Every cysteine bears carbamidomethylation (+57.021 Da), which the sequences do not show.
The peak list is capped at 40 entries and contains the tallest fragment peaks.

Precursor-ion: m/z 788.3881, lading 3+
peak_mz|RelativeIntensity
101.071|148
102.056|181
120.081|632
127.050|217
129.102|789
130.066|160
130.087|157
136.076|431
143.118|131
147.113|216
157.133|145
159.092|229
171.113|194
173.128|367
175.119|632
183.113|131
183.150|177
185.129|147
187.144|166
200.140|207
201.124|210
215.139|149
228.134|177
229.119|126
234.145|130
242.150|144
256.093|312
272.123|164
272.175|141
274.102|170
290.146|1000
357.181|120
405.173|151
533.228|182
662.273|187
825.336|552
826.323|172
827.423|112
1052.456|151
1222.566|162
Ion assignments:
175.119 → y1 +R
290.146 → y2 +D
405.173 → y3 +N[+0.9840]
533.228 → y4 +Q
662.273 → y5 +E
825.336 → y6 +Y
1052.456 → y8 +NI
1222.566 → y10 +GL
274.102 → b3 +GSE
127.050 → b2-H2O
256.093 → b3-H2O
143.118 → int. LG-CO
157.133 → int. AL-CO
171.113 → int. LG
185.129 → int. AL
200.140 → int. LN-CO
228.134 → int. LN
242.150 → int. ALG
272.123 → int. GVD
101.071 → imm. Q
102.056 → imm. E
136.076 → imm. Y
159.092 → imm. W
Best hit: GSELWLGVDALGLNIYEQN[+0.9840]DR
Certainty: 0.90
Modified residues: deamidation on N19 | Mass error: -0.7 ppm | Share of listed intensity explained: 60% | Bond coverage: 9 of 20 | Measured neutral mass: 2362.142 Da

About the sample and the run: The sample material stems from Homo sapiens. Sample details: material: peripheral blood mononuclear cells; treatment: untreated control; extract: nuclear proteins; method: Q Exactive LC-MS/MS. Proteolysis was carried out with trypsin. Fragmentation: HCD.